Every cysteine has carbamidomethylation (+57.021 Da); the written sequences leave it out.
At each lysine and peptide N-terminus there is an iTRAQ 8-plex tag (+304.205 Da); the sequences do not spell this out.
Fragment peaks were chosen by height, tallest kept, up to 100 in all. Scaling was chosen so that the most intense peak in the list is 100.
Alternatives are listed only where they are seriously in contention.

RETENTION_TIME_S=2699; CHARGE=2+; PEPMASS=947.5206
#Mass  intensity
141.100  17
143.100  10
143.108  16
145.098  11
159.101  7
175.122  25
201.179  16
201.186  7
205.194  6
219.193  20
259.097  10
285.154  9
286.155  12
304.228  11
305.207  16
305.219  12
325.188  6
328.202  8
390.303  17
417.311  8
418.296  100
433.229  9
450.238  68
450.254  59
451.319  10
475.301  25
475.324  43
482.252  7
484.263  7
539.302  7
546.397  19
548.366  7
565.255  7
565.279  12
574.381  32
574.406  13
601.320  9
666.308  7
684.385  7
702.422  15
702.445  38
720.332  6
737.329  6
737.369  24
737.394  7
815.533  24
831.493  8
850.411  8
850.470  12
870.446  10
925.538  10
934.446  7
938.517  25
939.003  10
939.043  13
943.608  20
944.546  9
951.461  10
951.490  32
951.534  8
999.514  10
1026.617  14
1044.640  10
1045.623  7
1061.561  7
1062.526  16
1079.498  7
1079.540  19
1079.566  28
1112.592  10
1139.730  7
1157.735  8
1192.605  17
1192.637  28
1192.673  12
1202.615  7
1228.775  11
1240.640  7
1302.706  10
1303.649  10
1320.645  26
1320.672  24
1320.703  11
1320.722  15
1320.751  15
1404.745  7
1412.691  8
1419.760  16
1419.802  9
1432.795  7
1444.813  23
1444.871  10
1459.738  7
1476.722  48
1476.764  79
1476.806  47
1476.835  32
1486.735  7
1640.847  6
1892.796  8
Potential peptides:
1) LGVQLQTIATDFQR (prob. 99%)
Mods: only the fixed ones
Cleavages seen: 12 of 13
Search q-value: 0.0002
Residues the ladder does not order: F12-Q13
Fragment matches: y(1) at 175.122; internal GVQ at 285.154; y(2)-NH3 at 286.155; cleaved tag at 305.219; a(1) at 390.303; b(1) at 418.296; y(3)-NH3 at 433.229; y(3) at 450.254; b(2) at 475.324; a(3) at 546.397; y(4) at 565.279; b(3) at 574.381; y(5) at 666.308; b(4) at 702.445; y(6)-NH3 at 720.332; y(6) at 737.369; b(5) at 815.533; y(7) at 850.470; y(8)-NH3 at 934.446; p-H2O++ at 938.517; p-H2O++ isotope at 939.003; p-NH3++ at 939.043; b(6) at 943.608; y(8) at 951.490; b(7)-H2O at 1026.617; b(7) at 1044.640; y(9)-H2O at 1061.561; y(9)-NH3 at 1062.526; y(9) at 1079.540; b(8)-H2O at 1139.730; b(8) at 1157.735; y(10) at 1192.637; b(9) at 1228.775; y(11)-H2O at 1302.706; y(11)-NH3 at 1303.649; y(11) at 1320.703; y(12) at 1419.760; b(11) at 1444.813; y(13)-NH3 at 1459.738; y(13) at 1476.764

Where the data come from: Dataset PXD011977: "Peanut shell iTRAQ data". The specimen is from Arachis hypogaea. The sample: run type: fraction series; material: shell; extract: high-pH reversed-phase peptide fraction; itraq channels: mixed treatment conditions. Digestion: trypsin. The mass spectrometer used for acquisition was TripleTOF 5600.